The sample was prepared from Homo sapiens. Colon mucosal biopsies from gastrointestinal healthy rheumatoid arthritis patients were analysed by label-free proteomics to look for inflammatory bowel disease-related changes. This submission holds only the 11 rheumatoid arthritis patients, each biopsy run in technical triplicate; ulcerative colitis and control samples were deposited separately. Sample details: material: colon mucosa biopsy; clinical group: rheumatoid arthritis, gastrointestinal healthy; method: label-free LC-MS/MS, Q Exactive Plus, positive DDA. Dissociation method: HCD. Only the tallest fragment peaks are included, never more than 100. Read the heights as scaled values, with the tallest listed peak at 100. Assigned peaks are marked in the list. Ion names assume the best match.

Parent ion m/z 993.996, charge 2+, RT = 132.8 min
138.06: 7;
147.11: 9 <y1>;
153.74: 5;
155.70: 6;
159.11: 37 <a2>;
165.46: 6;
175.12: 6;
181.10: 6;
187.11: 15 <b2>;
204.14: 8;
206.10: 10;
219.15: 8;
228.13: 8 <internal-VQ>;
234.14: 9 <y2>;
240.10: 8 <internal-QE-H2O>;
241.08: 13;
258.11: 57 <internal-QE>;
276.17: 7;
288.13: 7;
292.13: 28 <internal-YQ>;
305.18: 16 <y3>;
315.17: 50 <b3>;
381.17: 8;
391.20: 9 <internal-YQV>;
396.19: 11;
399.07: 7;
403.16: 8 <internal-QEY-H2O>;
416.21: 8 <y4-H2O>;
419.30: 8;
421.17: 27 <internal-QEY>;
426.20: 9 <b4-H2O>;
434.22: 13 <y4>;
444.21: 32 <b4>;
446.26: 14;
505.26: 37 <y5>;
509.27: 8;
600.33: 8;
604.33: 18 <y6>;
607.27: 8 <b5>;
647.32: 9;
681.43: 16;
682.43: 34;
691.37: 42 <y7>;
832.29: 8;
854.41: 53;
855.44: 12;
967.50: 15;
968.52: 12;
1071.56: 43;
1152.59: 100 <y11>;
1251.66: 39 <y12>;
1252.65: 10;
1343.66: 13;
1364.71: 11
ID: SVQEYQVGQLYSVAEASK with an M+1 precursor
Probability correct: 0.90
Modified residues: none
Formula: C87H136N22O31
From protein: Phosphatidylinositol transfer protein beta isoform (PITPNB, P48739)
Location: 14-31
Precursor neutral mass: 1985.977 Da (M+1 peak)
Residues whose order the peaks leave open: S1-V2, G8-Y11